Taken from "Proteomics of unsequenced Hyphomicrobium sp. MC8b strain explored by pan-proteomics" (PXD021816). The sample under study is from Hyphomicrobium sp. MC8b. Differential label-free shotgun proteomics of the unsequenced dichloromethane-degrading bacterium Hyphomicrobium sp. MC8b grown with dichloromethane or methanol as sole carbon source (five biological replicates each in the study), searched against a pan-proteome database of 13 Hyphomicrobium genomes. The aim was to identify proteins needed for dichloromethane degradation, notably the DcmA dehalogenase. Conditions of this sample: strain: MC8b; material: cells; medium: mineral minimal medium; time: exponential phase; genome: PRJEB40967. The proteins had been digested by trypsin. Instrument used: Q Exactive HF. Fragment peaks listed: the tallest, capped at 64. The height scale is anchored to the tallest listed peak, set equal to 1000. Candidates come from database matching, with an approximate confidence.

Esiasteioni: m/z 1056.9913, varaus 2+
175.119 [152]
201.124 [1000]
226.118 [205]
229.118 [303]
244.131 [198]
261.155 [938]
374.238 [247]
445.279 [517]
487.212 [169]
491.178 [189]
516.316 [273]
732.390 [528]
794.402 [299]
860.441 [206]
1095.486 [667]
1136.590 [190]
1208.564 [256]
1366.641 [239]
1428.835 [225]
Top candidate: DINSGPYDDYLQTDAAINK
ID confidence: very strong, 99%
Modifications: none
Molecular formula: C91H137N23O35
Precursor error: +1.6 ppm
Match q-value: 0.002
Fragment matches:
261.16 y2
374.24 y3
445.28 y4
516.32 y5
732.39 y7
860.44 y8
1136.59 y10
1366.64 y12
229.12 b2
487.21 b5
244.13 y2-NH3
201.12 a2
491.18 internal-PYDD